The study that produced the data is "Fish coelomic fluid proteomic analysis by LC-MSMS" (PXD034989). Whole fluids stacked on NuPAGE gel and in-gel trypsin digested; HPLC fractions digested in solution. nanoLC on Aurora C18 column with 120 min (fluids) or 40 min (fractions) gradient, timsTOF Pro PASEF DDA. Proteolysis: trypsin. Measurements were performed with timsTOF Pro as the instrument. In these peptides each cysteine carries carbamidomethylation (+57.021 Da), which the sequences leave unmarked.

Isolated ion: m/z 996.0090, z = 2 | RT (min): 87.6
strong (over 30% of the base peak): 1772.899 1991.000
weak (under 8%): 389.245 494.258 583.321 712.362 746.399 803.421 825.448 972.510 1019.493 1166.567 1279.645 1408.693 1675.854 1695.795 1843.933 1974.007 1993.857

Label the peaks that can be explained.
y3+	389.245
internal PPAVE	494.258
b6+	583.321
b7+	712.362
y6+	746.399
y7+	803.421
b8+	825.448
b9+	972.510
y9+	1019.493
y10+	1166.567
y11+	1279.645
y12+	1408.693
y15+	1675.854
y16+	1772.899
y17+	1843.933
parent+	1991.000

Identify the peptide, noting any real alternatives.
  FAPPAVELFSEGEEVTLR [0.99]